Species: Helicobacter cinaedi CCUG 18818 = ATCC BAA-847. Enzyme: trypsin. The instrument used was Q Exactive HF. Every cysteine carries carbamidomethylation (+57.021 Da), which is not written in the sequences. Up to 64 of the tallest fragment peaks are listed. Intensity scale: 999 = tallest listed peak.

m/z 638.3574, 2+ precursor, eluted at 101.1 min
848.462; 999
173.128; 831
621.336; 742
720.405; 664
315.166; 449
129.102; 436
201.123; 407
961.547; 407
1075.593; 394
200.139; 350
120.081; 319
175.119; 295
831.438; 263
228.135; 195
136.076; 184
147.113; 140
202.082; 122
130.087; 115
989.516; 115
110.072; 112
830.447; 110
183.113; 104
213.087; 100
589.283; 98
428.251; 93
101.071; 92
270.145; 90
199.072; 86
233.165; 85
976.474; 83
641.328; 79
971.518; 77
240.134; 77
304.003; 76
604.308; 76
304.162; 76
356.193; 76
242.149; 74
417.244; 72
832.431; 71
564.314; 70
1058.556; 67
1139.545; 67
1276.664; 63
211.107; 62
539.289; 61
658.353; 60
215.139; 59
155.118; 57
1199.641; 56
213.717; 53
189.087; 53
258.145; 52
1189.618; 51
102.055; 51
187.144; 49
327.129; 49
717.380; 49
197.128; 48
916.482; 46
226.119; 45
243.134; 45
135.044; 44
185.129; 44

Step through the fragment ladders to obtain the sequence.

A neutral mass of 1274.700 Da follows from the precursor at m/z 638.3574 with charge 2+.

Start at 19.018 (water plus a proton) and follow the y series from the C-terminus:
y1 175.119: +156.101 = R
y2 304.162: +129.043 = E
y3 417.244: +113.082 = L/I
y4 564.314: +147.070 = F
y5 621.336: +57.022 = G
y6 720.405: +99.069 = V
y7 848.462: +128.057 = Q
y8 961.547: +113.085 = L/I
y9 1075.593: +114.046 = N
End of the y ladder to MH+: 200.11 = maybe L/I + S, or T + V; order not shown

b series, N-terminal residue first, counted from a proton (1.007):
b2 201.123: +200.116 = maybe L/I + S, or T + V; order not shown
b3 315.166: +114.043 = N
b4 428.251: +113.085 = L/I

These steps get as far as <200.116>NLQVGFLER, leaving the gaps open. L = Leu or Ile.

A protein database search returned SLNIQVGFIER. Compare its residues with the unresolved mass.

- SL: calculated 200.116, observed 200.116
The peptide's calculated mass is 1274.698 Da.

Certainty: 0.99
Assigned peaks:
- 101.071: immonium Q
- 102.055: immonium E
- 120.081: immonium F
- 173.128: a2+
- 175.119: y1+
- 183.113: b2-H2O+
- 200.139: int LN-CO
- 201.123: b2+
- 215.139: int IE-CO
- 228.135: int LN
- 242.149: int IQ
- 243.134: int IE
- 304.162: y2+
- 315.166: b3+
- 356.193: int NIQ
- 417.244: y3+
- 428.251: b4+
- 564.314: y4+
- 604.308: y5-NH3+
- 621.336: y5+
- 720.405: y6+
- 830.447: y7-H2O+
- 831.438: y7-NH3+
- 848.462: y7+
- 961.547: y8+
- 1058.556: y9-NH3+
- 1075.593: y9+